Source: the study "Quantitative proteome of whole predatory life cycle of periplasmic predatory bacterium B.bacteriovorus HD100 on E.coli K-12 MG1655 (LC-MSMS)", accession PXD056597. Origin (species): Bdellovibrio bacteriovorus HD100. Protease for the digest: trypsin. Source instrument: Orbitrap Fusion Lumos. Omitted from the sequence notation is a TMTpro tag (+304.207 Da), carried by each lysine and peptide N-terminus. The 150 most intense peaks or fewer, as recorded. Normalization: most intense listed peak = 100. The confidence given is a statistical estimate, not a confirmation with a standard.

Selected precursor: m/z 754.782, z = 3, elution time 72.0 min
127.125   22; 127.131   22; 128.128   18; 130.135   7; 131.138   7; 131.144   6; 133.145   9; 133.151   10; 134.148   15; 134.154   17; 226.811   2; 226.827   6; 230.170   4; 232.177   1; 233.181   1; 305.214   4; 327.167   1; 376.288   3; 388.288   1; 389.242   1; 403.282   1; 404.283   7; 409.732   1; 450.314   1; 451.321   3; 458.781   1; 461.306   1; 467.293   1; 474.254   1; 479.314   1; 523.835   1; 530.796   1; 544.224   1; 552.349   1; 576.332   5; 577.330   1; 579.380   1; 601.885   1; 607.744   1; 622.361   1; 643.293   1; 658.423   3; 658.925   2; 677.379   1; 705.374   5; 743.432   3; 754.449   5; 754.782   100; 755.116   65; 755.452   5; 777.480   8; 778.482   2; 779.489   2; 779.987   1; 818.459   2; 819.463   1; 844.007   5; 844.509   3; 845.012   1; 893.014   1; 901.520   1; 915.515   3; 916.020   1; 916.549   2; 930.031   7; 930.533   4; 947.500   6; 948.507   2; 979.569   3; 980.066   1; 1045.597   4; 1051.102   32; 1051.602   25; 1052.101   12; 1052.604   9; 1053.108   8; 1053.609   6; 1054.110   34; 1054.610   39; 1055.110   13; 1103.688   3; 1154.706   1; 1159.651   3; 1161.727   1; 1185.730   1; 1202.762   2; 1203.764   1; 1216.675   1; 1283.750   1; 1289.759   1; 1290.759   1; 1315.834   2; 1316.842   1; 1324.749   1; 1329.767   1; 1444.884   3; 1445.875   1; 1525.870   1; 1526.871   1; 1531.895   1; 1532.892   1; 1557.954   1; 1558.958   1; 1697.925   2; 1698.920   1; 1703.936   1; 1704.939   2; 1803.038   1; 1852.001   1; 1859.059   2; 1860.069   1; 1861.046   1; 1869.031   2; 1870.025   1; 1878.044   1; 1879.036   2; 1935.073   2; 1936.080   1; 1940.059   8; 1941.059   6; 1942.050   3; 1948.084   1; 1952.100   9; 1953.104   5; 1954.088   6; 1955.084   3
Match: VGDEIEIVGIRPTQK
Est. probability: 0.99
Modifications: only the fixed ones | Molecular formula: C88[13C]14H174N22[15N]4O30 | Cleavages seen: 13 of 14 | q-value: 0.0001 | Protein: Elongation factor Tu (tuf, Q6MJ00) | Location: 241-255 | Organism: Bdellovibrio bacteriovorus | Measured neutral mass: 2261.324 Da | Order not shown by the fragments: P12-T13
Marked peaks: 127.13 reporter, 127.13 reporter, 128.13 reporter, 130.14 reporter, 131.14 reporter, 131.14 reporter, 133.15 reporter, 133.15 reporter, 134.15 reporter, 134.15 reporter, 305.21 cleaved tag, 327.17 int. PTQ, 376.29 a(1), 389.24 y(4) 2+, 404.28 b(1), 451.32 y(1), 458.78 y(5)-NH3 2+, 461.31 b(2), 467.29 y(5) 2+, 523.84 y(6) 2+, 552.35 y(7) 2+, 576.33 b(3), 577.33 b(3) iso1, 579.38 y(2), 601.89 y(8) 2+, 658.42 y(9) 2+, 658.93 y(9) 2+ iso1, 677.38 a(4), 705.37 b(4), 743.43 b(11) 2+, 754.78 prec 3+, 755.12 prec 3+ iso1, 755.45 prec 3+ iso2, 777.48 y(4), 778.48 y(4) iso1, 779.49 y(11) 2+, 779.99 y(11) 2+ iso1, 818.46 b(5), 819.46 b(5) iso1, 844.01 y(12) 2+, 844.51 y(12) 2+ iso1, 845.01 y(12) 2+ iso2, 893.01 y(13)-NH3 2+, 901.52 y(13) 2+, 916.55 y(5)-NH3, 930.03 y(14) 2+, 930.53 y(14) 2+ iso1, 947.50 b(6), 948.51 b(6) iso1, 1103.69 y(7), 1159.65 b(8), 1185.73 y(8)-NH3, 1202.76 y(8), 1203.76 y(8) iso1, 1216.68 b(9), 1315.83 y(9), 1316.84 y(9) iso1, 1329.77 b(10), 1444.88 y(10), 1445.88 y(10) iso1, 1557.95 y(11), 1558.96 y(11) iso1, 1859.06 y(14), 1860.07 y(14) iso1